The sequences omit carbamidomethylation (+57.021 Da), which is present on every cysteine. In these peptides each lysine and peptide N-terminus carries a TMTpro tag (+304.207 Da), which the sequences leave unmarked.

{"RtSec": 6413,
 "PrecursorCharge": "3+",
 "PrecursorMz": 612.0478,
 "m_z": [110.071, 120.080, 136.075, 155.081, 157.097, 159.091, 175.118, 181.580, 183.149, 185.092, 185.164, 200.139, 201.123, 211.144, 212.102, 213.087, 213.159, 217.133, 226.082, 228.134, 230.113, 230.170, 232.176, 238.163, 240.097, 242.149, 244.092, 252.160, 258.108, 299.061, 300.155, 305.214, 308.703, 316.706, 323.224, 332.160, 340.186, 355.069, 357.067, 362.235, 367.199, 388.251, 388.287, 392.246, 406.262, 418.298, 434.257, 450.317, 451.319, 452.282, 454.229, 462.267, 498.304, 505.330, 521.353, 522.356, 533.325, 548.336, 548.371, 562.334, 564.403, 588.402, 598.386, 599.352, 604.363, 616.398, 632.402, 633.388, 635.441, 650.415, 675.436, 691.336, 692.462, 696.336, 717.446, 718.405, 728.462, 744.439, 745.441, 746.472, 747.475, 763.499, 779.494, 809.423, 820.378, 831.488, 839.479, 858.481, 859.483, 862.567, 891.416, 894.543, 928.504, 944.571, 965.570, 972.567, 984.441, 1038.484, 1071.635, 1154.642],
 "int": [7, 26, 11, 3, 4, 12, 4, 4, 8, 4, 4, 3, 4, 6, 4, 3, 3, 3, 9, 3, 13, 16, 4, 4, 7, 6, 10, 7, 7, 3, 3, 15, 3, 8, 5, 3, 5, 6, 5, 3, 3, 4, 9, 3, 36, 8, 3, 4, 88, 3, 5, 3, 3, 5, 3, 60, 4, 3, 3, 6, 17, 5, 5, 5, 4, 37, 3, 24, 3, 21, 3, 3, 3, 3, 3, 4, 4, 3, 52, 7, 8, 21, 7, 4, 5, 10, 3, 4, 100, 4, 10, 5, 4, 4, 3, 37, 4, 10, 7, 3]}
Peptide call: TPLENLVLQAK - 99%
Modified residues: only the fixed ones
Elemental formula: C71[13C]14H146N16[15N]4O23
Theoretical neutral mass: 1833.1221 Da
Intensity explained: 62%
Bond coverage: 9 of 10
Residues the ladder does not order: P2-L3
Fragment matches:
mz,ion
451.319,y1+
522.356,y2+
650.415,y3+
763.499,y4+
862.567,y5+
406.262,b1+
616.398,b3+
745.441,b4+
859.483,b5+
972.567,b6+
1071.635,b7+
505.330,y2-NH3+
632.402,y3-H2O+
633.388,y3-NH3+
746.472,y4-NH3+
598.386,b3-H2O+
588.402,a3+
717.446,a4+
831.488,a5+
944.571,a6+
183.149,int PL-CO
185.164,int LV-CO
200.139,int NL-CO
211.144,int PL
213.159,int LV
226.082,int EN-H2O
228.134,int NL
242.149,int LQ
244.092,int EN
340.186,int PLE
454.229,int PLEN
305.214,cleaved tag

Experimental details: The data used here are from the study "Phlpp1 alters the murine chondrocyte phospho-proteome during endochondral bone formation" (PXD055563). This one is from Mus musculus. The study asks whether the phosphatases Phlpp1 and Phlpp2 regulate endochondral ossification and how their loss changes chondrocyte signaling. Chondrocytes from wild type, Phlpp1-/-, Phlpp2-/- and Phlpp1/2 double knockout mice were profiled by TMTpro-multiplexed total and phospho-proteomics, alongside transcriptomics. Sample details: material: chondrocytes; extract: total protein (unenriched); fraction: 04. The enzyme used for digestion was trypsin. Measured on Orbitrap Fusion Lumos.